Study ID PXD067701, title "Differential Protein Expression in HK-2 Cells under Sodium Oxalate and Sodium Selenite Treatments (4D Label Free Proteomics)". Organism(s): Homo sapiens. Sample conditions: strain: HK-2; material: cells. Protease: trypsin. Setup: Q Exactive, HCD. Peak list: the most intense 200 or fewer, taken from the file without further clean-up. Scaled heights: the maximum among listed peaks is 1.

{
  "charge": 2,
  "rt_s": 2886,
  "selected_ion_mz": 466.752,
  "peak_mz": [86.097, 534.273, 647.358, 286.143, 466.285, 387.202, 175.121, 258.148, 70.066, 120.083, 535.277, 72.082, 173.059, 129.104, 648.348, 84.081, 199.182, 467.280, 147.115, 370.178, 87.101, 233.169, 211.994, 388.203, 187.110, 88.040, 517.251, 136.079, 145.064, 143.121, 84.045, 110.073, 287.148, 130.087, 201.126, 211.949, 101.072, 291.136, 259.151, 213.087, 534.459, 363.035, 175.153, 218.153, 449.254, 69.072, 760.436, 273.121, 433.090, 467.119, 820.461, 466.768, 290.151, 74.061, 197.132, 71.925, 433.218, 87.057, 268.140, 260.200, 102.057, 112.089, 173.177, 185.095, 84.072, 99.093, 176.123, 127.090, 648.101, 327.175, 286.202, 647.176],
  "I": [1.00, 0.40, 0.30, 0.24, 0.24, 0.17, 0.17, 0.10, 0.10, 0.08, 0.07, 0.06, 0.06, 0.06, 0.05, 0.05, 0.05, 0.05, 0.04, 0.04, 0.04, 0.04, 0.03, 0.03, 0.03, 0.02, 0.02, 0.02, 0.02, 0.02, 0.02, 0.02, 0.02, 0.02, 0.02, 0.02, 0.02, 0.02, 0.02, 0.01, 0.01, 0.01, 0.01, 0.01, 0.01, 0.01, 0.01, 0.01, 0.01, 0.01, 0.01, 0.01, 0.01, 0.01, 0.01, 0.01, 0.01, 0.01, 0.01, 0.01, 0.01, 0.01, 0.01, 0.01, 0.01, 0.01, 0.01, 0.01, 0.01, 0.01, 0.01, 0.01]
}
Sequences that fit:
1) DGLIFPDR [99%]
Molecular formula: C42H65N11O13
Explained intensity: 72%
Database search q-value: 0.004
Protein's organism: Homo sapiens
Assignments: 70.066 [imm P]; 86.097 [imm L/I]; 87.101 [imm L/I isotope]; 88.040 [a1]; 112.089 [imm R-17]; 120.083 [imm F]; 145.064 [a2]; 173.059 [b2]; 175.121 [y1]; 176.123 [y1 isotope]; 258.148 [a3]; 259.151 [a3 isotope]; 273.121 [y2-17]; 286.143 [b3]; 287.148 [b3 isotope]; 290.151 [y2]; 370.178 [y3-17]; 387.202 [y3]; 388.203 [y3 isotope]; 517.251 [y4-17]; 534.273 [y4]; 535.277 [y4 isotope]; 647.358 [y5]; 760.436 [y6]